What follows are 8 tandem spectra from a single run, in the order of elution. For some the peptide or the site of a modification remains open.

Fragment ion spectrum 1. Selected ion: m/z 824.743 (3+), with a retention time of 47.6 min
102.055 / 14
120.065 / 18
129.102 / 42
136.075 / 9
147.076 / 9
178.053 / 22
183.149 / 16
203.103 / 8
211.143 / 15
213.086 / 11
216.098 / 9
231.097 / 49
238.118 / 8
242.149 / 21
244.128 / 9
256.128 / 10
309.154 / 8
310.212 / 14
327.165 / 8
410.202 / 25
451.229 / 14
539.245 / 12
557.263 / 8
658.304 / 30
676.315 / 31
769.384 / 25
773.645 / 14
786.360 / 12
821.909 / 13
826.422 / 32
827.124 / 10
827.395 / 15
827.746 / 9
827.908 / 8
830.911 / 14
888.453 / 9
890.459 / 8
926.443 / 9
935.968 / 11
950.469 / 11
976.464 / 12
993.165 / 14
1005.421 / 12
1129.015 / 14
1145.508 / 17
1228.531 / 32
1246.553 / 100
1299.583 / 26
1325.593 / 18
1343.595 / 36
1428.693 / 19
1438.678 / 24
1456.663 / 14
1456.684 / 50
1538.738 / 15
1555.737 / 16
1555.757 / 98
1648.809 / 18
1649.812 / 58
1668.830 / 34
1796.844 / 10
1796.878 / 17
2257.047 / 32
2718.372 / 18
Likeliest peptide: LQSDEREATDTPIVIQPASATET 90%
Annotated peaks:
1246.553  b11
1555.757  b14
1456.684  b13
231.097  y2-H2O
1343.595  b12
1668.830  b15
826.422  b15-NH3^2
1228.531  b11-H2O
676.315  y7
658.304  y7-H2O
769.384  b14-H2O^2
1438.678  b13-H2O
242.149  b2
1428.693  a13
1325.593  b12-H2O
120.065  y1
1145.508  b10
1796.878  b16
183.149  PI-CO internal
1538.738  b14-NH3
211.143  PI internal
102.055  y1-H2O
310.212  PIV internal
786.360  y8-H2O
950.469  y18^2
256.128  PAS internal
216.098  QS internal
238.118  PAS-H2O internal
327.165  PASA internal
890.459  b16-NH3^2

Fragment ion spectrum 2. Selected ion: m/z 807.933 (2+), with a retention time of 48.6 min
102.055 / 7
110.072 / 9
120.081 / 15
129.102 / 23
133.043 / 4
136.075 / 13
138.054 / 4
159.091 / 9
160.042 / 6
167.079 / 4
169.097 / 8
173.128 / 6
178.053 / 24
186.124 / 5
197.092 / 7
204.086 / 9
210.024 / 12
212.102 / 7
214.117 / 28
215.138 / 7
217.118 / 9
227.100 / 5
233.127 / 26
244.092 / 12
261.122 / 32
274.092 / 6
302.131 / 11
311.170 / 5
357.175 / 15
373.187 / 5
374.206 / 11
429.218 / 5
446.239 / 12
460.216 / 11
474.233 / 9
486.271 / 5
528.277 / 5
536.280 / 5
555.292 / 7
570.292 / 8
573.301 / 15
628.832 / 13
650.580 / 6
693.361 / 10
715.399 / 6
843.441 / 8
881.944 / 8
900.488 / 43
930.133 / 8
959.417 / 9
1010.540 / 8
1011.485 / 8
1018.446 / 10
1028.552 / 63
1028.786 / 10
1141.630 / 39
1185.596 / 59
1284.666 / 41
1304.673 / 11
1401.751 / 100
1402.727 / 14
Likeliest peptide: VNPYLQGQRLDNVV 99%
Organism: Homo sapiens
Annotated peaks:
1401.751  y12
1028.552  y9
900.488  y8
1284.666  b11
1141.630  y10
261.122  PY internal
214.117  b2
233.127  PY-CO internal
136.075  Y immonium
446.239  a4
374.206  PYL internal
474.233  b4
1010.540  y9-H2O
570.292  b5-NH3
212.102  NP internal
197.092  b2-NH3
715.399  y6
311.170  b3
186.124  a2

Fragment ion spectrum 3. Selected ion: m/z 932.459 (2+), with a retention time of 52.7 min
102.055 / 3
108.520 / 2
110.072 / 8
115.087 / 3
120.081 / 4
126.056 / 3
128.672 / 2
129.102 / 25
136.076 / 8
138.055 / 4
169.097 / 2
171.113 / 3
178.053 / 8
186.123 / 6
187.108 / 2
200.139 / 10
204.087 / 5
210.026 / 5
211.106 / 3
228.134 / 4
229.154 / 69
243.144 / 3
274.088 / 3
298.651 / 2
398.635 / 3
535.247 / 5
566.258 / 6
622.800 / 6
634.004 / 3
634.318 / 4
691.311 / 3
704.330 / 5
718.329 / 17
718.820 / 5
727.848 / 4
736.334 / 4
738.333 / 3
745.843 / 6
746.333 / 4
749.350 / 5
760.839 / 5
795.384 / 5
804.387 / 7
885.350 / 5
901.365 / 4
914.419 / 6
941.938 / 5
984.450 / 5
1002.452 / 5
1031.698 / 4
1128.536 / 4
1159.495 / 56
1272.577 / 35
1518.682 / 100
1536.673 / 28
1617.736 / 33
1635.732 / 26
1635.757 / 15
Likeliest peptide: (+42.01)-SGGKYVDSEGHLYTVPI 98%
Annotated peaks:
1518.682  b14-H2O
229.154  y2
1159.495  b11
1272.577  b12
1617.736  b15-H2O
1536.673  b14
718.329  b13^2
1635.757  b15
110.072  H immonium
136.076  Y immonium
186.123  GK internal
749.350  b7
535.247  b5
634.318  b6
102.055  a1
243.144  GGK internal

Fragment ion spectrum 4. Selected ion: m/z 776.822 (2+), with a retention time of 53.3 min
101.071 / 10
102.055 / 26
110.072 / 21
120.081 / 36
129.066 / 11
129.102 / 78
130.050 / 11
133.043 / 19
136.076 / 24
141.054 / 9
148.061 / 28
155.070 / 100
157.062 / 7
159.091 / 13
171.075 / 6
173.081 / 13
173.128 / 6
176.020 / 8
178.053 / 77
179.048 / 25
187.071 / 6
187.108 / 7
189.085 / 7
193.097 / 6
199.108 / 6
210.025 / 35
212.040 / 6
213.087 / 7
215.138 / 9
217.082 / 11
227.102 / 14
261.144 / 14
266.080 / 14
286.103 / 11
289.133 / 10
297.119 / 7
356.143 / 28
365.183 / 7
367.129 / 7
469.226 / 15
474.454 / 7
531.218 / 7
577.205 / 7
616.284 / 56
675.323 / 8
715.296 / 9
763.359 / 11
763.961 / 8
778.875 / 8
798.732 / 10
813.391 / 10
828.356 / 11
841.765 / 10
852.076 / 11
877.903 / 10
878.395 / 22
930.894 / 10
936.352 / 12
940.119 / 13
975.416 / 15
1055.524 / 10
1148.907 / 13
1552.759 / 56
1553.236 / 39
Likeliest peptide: unknown

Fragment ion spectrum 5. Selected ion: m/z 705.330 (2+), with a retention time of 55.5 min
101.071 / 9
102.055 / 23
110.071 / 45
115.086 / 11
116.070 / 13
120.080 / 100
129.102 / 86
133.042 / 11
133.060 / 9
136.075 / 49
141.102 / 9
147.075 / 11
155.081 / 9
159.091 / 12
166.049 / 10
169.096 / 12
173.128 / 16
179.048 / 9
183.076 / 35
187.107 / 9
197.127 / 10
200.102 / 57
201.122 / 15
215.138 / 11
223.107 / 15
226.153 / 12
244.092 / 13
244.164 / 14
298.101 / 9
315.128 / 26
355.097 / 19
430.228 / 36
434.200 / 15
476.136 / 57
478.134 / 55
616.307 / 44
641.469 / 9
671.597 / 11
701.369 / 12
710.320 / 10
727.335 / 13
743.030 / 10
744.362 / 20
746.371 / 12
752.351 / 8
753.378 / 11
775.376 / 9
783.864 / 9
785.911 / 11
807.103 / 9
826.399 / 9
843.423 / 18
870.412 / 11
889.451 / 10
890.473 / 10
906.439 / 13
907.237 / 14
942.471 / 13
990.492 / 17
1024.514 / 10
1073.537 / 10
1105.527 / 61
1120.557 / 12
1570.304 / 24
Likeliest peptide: unassigned

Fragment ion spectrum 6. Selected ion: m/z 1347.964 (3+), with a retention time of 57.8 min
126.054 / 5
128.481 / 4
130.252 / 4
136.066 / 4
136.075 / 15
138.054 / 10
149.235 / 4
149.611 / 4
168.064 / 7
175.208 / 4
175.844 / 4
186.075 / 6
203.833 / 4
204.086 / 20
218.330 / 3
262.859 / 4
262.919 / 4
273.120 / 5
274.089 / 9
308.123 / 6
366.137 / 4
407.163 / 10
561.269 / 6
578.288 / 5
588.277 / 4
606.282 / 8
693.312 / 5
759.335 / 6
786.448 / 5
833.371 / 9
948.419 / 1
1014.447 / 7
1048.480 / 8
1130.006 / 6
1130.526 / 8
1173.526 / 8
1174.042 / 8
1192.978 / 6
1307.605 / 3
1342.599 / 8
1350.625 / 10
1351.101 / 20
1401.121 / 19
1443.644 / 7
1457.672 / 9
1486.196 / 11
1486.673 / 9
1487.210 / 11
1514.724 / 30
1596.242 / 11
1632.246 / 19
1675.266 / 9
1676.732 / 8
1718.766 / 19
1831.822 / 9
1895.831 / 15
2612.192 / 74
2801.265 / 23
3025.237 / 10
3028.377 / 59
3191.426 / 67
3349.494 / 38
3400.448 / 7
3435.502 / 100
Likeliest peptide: no confident match

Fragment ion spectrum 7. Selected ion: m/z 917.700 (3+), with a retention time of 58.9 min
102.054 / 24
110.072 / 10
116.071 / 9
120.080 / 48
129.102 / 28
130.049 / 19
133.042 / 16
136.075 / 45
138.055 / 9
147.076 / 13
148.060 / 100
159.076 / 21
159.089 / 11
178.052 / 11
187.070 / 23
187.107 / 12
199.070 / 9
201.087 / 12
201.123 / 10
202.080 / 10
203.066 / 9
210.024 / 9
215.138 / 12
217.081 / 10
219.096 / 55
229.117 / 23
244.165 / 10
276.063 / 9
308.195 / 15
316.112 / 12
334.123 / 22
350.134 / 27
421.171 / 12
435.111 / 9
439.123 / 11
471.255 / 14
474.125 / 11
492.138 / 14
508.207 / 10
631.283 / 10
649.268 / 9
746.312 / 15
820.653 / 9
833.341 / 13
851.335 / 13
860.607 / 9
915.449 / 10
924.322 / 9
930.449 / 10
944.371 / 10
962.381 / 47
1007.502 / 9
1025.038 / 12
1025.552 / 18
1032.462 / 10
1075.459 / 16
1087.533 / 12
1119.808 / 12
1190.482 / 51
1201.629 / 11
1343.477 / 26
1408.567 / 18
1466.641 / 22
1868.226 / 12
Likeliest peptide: SDFASNC(+57.02)C(+57.02)SINSPPLYC(+57.02)DSEIDAE 90%
Organism: Homo sapiens
Annotated peaks:
148.060  y1
219.096  y2
120.080  F immonium
136.075  Y immonium
350.134  b3
102.054  E immonium
334.123  y3
130.049  y1-H2O
133.042  C(cam) immonium
746.312  PPLYC(+57.02)D internal
308.195  PPL internal
492.138  C(+57.02)DSE internal
471.255  PPLY internal
316.112  y3-H2O
201.087  y2-H2O
421.171  b4
508.207  b5
435.111  NC(+57.02)C(+57.02) internal
203.066  b2

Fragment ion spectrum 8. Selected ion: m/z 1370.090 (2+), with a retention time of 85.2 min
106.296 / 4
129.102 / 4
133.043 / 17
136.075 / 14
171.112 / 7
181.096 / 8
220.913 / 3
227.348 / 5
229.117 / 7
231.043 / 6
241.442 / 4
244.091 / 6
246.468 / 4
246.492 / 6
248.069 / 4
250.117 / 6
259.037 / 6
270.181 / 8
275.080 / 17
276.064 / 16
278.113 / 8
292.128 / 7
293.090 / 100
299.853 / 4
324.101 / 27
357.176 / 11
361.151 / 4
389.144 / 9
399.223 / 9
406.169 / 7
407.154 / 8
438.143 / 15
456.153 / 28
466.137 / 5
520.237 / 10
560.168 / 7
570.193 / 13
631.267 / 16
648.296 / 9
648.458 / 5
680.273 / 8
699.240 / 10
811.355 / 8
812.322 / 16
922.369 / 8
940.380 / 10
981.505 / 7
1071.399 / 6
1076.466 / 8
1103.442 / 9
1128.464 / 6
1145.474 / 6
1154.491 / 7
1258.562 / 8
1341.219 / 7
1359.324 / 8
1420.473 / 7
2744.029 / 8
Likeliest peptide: no confident match

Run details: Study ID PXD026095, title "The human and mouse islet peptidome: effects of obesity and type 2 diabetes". Organisms in this study: Homo sapiens and Mus musculus. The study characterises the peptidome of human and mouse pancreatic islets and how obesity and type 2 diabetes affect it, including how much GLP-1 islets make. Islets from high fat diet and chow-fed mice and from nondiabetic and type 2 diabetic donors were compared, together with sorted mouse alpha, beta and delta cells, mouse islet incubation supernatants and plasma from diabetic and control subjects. Peptides analyzed as is, no protease digest. Spectra from Q Exactive.